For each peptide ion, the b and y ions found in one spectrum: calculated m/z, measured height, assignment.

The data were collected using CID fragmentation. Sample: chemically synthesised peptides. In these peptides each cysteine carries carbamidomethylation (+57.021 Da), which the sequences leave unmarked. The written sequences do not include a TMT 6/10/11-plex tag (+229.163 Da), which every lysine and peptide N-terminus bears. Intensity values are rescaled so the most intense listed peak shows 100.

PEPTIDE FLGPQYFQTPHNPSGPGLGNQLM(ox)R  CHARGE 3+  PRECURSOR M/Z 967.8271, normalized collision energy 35
BEGIN PEAKS
(377.239 7.7) = b1
(490.323 11.5) = b2
(529.774 3.8) = y10 2+
(547.344 7.7) = b3
(678.838 7.7) = y13 2+
(734.361 11.5) = y6
(747.368 11.5) = y14 2+
(772.456 19.2) = b5
(773.406 46.1) = b11 2+
(795.894 34.6) = y15 2+
(830.428 100.0) = b12 2+
(846.418 7.7) = y16 2+
(847.445 7.7) = y7
(878.954 11.5) = b13 2+
(904.467 11.5) = y8
(922.470 19.2) = b14 2+
(935.519 84.6) = b6
(950.981 11.5) = b15 2+
(983.981 3.8) = y18 2+
(1001.520 7.7) = y9
(1028.018 7.7) = b17 2+
(1058.541 15.4) = y10
(1082.587 15.4) = b7
(1084.560 11.5) = b18 2+
(1113.071 7.7) = b19 2+
(1145.573 7.7) = y11
(1178.069 34.6) = y21 2+
(1206.579 7.7) = y22 2+
(1210.646 15.4) = b8
(1234.121 3.8) = b21 2+
(1242.626 69.2) = y12
(1263.121 11.5) = y23 2+
(1311.693 38.5) = b9
(1356.669 19.2) = y13
(1364.181 11.5) = b23 2+
(1408.746 3.8) = b10
(1545.805 7.7) = b11
(1590.781 7.7) = y15
END PEAKS

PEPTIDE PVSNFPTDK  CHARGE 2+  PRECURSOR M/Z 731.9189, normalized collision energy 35
BEGIN PEAKS
(327.223 1.0) = b1
(376.276 100.0) = y1
(426.291 25.0) = b2
(491.303 7.0) = y2
(513.323 16.0) = b3
(592.350 5.0) = y3
(627.366 36.0) = b4
(689.403 78.0) = y4
(774.435 53.0) = b5
(836.472 29.0) = y5
(871.488 1.0) = b6
(950.514 14.0) = y6
(972.535 4.0) = b7
(1037.547 34.0) = y7
(1087.562 86.0) = b8
(1136.615 5.0) = y8
END PEAKS

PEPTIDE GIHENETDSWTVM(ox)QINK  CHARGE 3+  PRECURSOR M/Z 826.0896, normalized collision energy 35
BEGIN PEAKS
(376.276 21.0) = y1
(390.714 1.0) = b5 2+
(400.276 2.0) = b2
(439.752 7.0) = y5 2+
(455.235 3.0) = b6 2+
(489.286 7.0) = y6 2+
(490.319 69.0) = y2
(505.759 2.0) = b7 2+
(537.335 4.0) = b3
(539.810 3.0) = y7 2+
(563.272 15.0) = b8 2+
(603.403 33.0) = y3
(606.788 10.0) = b9 2+
(632.850 4.0) = y8 2+
(666.377 3.0) = b4
(699.828 14.0) = b10 2+
(731.461 22.0) = y4
(733.879 6.0) = y10 2+
(750.352 21.0) = b11 2+
(780.420 2.0) = b5
(784.403 2.0) = y11 2+
(799.886 13.0) = b12 2+
(873.404 38.0) = b13 2+
(878.497 35.0) = y5
(905.946 5.0) = y13 2+
(909.463 7.0) = b6
(937.433 63.0) = b14 2+
(977.565 13.0) = y6
(993.975 100.0) = b15 2+
(1010.510 3.0) = b7
(1050.997 38.0) = b16 2+
(1078.613 13.0) = y7
(1125.537 10.0) = b8
(1212.569 4.0) = b9
(1264.692 1.0) = y8
(1351.724 2.0) = y9
(1398.649 6.0) = b10
(1499.696 4.0) = b11
(1598.765 5.0) = b12
END PEAKS

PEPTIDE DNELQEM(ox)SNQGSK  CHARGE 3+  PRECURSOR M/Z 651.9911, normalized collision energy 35
BEGIN PEAKS
(260.668 1.6) = y3 2+
(324.698 3.3) = y4 2+
(376.276 44.3) = y1
(381.719 9.8) = y5 2+
(425.235 4.9) = y6 2+
(459.240 3.3) = b2
(463.308 37.7) = y2
(520.329 100.0) = y3
(563.274 16.4) = y8 2+
(588.283 23.0) = b3
(627.303 13.1) = y9 2+
(683.845 8.2) = y10 2+
(701.367 27.9) = b4
(762.431 63.9) = y5
(805.388 4.9) = y12 2+
(829.425 32.8) = b5
(849.463 8.2) = y6
(958.468 18.0) = b6
(996.498 1.6) = y7
(1105.503 9.8) = b7
(1192.535 4.9) = b8
(1306.578 1.6) = b9
END PEAKS